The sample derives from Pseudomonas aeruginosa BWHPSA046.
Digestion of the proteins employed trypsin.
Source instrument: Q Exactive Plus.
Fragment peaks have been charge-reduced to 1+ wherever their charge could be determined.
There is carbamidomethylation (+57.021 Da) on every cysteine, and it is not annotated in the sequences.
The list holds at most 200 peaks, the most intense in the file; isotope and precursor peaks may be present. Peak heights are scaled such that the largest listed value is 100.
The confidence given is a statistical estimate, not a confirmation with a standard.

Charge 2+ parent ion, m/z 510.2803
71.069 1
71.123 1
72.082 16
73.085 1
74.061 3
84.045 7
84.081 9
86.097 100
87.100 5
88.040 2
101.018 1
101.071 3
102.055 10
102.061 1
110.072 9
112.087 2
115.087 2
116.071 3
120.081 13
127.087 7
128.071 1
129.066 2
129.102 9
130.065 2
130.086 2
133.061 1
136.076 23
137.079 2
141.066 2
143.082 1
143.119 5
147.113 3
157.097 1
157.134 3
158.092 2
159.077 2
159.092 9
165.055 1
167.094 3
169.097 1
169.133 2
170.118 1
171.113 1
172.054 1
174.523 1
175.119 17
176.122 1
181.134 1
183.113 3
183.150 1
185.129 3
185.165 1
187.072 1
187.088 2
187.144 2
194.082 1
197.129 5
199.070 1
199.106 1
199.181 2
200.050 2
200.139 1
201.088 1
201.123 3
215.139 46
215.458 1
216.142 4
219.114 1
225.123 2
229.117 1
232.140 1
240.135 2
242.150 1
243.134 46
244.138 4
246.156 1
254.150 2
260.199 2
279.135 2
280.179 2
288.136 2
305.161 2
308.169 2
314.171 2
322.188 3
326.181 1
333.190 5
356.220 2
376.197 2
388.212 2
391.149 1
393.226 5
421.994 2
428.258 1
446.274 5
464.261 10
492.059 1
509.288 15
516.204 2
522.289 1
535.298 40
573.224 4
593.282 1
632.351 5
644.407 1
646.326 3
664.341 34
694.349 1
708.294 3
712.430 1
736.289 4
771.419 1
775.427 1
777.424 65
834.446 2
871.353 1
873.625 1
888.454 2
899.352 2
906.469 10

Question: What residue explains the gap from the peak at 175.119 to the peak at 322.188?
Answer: Difference 147.069, in line with phenylalanine (F) (residue mass 147.068).

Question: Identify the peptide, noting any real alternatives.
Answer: LELEAAAFR
How sure: 0.99

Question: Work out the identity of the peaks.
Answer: [(84.05, "imm(E-H2O)"), (86.10, "imm(L/I)"), (87.10, "imm(L/I) 13C"), (102.06, "imm(E)"), (112.09, "imm(R-NH3)"), (115.09, "internal AA-CO"), (120.08, "imm(F)"), (143.08, "internal AA"), (158.09, "y1-NH3+"), (175.12, "y1+"), (176.12, "y1+ 13C"), (201.09, "internal EA"), (215.14, "a2+"), (216.14, "a2+ 13C"), (219.11, "internal AF"), (225.12, "b2-H2O+"), (243.13, "b2+"), (244.14, "b2+ 13C"), (305.16, "y2-NH3+"), (314.17, "internal LEA"), (322.19, "y2+"), (356.22, "b3+"), (376.20, "y3-NH3+"), (393.23, "y3+"), (464.26, "y4+"), (535.30, "y5+"), (646.33, "y6-H2O+"), (664.34, "y6+"), (777.42, "y7+"), (888.45, "y8-H2O+"), (906.47, "y8+")]

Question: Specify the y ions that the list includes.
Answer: y1, y2, y3, y4, y5, y6, y7 and y8.

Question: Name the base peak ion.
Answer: At m/z 86.097: imm(L/I), corresponding to the immonium ion of leucine or isoleucine.